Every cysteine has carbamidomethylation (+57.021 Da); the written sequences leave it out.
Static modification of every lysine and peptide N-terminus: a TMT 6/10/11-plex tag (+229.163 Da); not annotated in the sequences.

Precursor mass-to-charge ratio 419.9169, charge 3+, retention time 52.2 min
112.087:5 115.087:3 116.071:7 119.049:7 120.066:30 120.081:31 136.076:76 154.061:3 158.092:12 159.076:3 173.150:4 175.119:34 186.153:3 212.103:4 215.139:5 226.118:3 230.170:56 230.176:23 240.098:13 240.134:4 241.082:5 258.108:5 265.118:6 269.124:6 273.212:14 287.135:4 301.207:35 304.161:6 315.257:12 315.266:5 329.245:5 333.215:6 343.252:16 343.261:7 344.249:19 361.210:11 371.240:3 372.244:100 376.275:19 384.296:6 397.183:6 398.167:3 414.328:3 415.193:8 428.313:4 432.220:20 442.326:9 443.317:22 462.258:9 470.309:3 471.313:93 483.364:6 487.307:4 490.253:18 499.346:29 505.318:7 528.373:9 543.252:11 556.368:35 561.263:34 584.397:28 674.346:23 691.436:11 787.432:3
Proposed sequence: AAVLLEQER - 99%
Explained intensity: 54%; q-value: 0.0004; From protein: Splicing factor 3B subunit 2 (SF3B2, Q13435); Measured neutral mass: 1256.729 Da; Order taken from the database: none
Identified fragments: imm. R-NH3 112.087; y1-NH3 158.092; y1 175.119; tag ion 230.170; internal-EQ-H2O 240.098; internal-EQ 258.108; a1 273.212; y2-NH3 287.135; b1 301.207; y2 304.161; a2 344.249; b2 372.244; y3-NH3 415.193; y3 432.220; a3 443.317; b3 471.313; y4-H2O 543.252; y4 561.263; b4 584.397; y5 674.346; y6 787.432

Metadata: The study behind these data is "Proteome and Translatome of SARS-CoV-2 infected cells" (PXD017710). Species of origin: Homo sapiens. Conditions of this sample: run type: fraction series; material: cells; fraction: 3. Digestion was done with trypsin. The mass spectrometer used was Q Exactive HF, with HCD as the fragmentation method.